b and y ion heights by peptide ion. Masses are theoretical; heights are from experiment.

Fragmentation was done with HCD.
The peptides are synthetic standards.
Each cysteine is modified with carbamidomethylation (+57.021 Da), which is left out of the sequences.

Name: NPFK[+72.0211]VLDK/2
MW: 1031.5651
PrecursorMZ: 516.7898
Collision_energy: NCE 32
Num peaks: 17
147.113 58 y1
212.103 13 b2
262.140 71 y2
280.147 1 b4^2
337.708 2 y5^2
359.171 15 b3
375.224 40 y3
411.242 11 y6^2
459.768 100 y7^2
474.292 68 y4
559.287 4 b4
658.356 10 b5
674.408 79 y5
771.440 2 b6
821.477 47 y6
886.467 1 b7
918.529 15 y7

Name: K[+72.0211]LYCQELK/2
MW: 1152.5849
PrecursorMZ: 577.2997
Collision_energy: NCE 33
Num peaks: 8
147.113 100 y1
260.197 58 y2
314.207 99 b2
389.239 38 y3
420.700 4 y6^2
477.271 69 b3
517.298 45 y4
765.360 15 b5

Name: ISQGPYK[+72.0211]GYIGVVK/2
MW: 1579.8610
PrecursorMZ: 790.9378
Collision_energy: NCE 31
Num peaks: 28
147.113 61 y1
201.123 14 b2
246.181 67 y2
329.182 10 b3
345.250 4 y3
386.203 20 b4
402.271 48 y4
483.256 2 b5
515.355 22 y5
549.813 7 y9^2
598.340 46 y10^2
626.850 24 y11^2
646.320 1 b6
678.419 14 y6
690.880 2 y12^2
734.396 8 y13^2
735.440 100 y7
846.436 6 b7
903.457 3 b8
935.556 32 y8
1066.520 8 b9
1098.619 14 y9
1195.672 44 y10
1236.626 3 b11
1252.694 43 y11
1335.694 1 b12
1380.752 3 y12
1467.784 2 y13

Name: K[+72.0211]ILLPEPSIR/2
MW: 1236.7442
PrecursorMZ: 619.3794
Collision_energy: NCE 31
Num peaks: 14
175.119 17 y1
288.203 4 y2
314.207 58 b2
349.695 5 y6^2
375.235 1 y3
406.237 3 y7^2
427.292 56 b3
472.288 33 y4
540.376 7 b4
698.383 100 y6
811.467 35 y7
924.551 86 y8
950.556 1 b8
1037.635 8 y9